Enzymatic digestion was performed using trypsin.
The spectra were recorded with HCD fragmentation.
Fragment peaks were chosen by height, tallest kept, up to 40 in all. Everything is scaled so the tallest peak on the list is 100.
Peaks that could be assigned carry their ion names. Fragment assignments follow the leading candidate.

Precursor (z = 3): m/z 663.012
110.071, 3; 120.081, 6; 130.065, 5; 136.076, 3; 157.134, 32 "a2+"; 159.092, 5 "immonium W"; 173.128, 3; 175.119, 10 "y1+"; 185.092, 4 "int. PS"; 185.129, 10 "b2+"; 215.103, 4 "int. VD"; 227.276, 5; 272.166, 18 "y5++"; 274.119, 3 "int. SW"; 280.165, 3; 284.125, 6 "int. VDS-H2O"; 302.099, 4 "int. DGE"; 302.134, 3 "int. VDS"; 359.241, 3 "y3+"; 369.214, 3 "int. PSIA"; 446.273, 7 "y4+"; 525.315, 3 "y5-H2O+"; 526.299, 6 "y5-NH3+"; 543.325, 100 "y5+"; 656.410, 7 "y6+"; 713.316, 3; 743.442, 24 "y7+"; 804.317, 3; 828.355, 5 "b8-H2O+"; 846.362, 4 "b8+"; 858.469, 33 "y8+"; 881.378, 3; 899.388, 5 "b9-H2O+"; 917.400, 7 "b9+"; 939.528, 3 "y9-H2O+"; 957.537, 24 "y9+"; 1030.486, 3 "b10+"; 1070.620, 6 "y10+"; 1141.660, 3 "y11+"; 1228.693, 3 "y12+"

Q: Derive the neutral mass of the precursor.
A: That works out to 1986.014 Da: (m/z − 1.00728) × 3.

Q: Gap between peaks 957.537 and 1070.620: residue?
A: Observed difference: 113.083. Matching residue: leucine or isoleucine (L/I). Residue mass: 113.084.

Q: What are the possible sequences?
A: AIDGESWSAIVDSLPSIAR (confidence 99%)

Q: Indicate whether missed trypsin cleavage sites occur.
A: Missed cleavages: none.

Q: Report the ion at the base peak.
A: m/z 543.325: y5+, the last 5 residues (PSIAR), charge 1+.